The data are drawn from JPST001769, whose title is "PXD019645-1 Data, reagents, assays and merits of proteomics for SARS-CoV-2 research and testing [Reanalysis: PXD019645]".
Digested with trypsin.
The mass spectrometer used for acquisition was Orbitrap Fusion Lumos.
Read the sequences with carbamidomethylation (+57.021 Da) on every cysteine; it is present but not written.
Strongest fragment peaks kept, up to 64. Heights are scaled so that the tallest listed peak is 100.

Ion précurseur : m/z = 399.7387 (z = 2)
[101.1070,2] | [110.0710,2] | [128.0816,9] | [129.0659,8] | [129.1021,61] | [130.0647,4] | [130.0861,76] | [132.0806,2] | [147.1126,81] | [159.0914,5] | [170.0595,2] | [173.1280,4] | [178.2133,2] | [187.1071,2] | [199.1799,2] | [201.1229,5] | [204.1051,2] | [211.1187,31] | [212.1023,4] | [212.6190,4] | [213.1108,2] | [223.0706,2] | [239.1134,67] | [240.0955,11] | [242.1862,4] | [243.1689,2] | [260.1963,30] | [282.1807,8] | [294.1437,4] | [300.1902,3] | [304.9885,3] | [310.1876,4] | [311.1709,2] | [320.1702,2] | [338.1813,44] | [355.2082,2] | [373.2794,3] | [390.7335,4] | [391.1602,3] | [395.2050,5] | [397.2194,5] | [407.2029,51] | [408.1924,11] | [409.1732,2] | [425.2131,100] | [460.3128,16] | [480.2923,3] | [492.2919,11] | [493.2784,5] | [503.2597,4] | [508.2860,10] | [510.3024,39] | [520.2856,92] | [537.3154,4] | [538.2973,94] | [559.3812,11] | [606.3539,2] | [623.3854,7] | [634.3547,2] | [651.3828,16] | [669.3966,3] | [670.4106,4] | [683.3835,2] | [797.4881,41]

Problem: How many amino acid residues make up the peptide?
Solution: 7 residues in total.

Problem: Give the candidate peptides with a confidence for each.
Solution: [Gln->pyro-Glu]-QQVSLLK
Match confidence: 99%

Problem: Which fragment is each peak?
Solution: 101.1070 [imm(K)] | 129.1021 [y1-H2O+] | 130.0861 [y1-NH3+] | 147.1126 [y1+] | 212.1023 [a2+] | 223.0706 [b2-NH3+] | 240.0955 [b2+] | 242.1862 [y2-H2O+] | 243.1689 [y2-NH3+] | 260.1963 [y2+] | 282.1807 [internal VSL-H2O] | 300.1902 [internal VSL] | 311.1709 [a3+] | 373.2794 [y3+] | 390.7335 [precursor-H2O++] | 409.1732 [b4-NH3+] | 460.3128 [y4+] | 559.3812 [y5+] | 634.3547 [b6-H2O+] | 670.4106 [y6-NH3+]

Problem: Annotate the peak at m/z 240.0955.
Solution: The identity of the m/z 240.0955 peak is b2+: the first 2 residues (QQ), charge 1+.

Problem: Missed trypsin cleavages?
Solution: None.